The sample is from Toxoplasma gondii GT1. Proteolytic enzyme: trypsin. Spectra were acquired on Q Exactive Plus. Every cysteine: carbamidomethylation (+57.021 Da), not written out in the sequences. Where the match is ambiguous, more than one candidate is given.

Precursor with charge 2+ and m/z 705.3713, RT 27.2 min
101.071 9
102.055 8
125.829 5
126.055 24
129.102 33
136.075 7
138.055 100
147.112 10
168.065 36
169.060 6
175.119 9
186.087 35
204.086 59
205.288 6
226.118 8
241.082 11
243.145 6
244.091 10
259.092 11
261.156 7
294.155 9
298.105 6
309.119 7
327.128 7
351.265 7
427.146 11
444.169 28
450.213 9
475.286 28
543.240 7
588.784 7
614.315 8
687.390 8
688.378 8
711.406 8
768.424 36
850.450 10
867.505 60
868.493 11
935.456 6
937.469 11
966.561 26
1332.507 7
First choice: ANEEVVGHVTLNK
Probability: 99%
Other candidates: none found
Molecular formula: C60H100N18O21; Calculated mass: 1408.7310 Da; Source protein: SAG-related sequence SRS57 (TGGT1_308020, A0A125YU72); Taxon: Toxoplasma gondii; Measured neutral mass: 1408.728 Da; Order not shown by the fragments: A1-N2, H8-V9, T10-L11
Marked peaks: 102.055 is imm. E, 129.102 is y1-H2O, 147.112 is y1, 169.060 is b2-NH3, 186.087 is b2, 243.145 is y2-H2O, 261.156 is y2, 294.155 is int. VGH, 298.105 is b3-NH3, 427.146 is b4-NH3, 444.169 is b4, 475.286 is y4, 543.240 is b5, 711.406 is y6, 768.424 is y7, 867.505 is y8, 935.456 is b9, 966.561 is y9